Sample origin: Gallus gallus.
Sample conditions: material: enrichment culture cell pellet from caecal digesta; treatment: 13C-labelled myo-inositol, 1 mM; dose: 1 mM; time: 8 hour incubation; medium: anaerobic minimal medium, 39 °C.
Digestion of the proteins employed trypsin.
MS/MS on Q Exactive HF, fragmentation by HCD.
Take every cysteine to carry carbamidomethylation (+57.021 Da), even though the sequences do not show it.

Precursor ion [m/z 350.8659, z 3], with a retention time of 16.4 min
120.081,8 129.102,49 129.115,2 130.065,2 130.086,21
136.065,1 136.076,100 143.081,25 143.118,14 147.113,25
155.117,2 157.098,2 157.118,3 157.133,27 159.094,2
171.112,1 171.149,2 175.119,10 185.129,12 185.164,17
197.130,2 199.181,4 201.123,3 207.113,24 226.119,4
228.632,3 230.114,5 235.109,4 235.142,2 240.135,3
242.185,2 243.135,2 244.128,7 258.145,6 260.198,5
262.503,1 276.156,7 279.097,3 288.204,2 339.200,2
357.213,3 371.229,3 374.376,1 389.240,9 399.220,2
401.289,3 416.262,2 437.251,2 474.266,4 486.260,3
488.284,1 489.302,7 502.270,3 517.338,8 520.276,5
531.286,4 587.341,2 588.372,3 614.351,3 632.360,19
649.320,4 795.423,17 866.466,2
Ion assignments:
147.113: y1+
276.156: y2+
389.240: y3+
517.338: y4+
632.360: y5+
795.423: y6+
866.466: y7+
185.129: b2+
129.102: y1-H2O+
130.086: y1-NH3+
258.145: y2-H2O+
130.065: y2-NH3++
371.229: y3-H2O+
614.351: y5-H2O+
157.133: a2+
143.081: int AA
207.113: int AY-CO
235.109: int AY
242.185: int KL
243.135: int LE
244.128: int DK
279.097: int YD
357.213: int DKL
486.260: int DKLE
520.276: int YDKL
136.076: imm. Y
Sequence: IAAYDKLEK
ID confidence: high
Elemental formula: C48H79N11O15 | Backbone bonds with an ion: 7 of 8 | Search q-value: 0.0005 | Species: Gallus gallus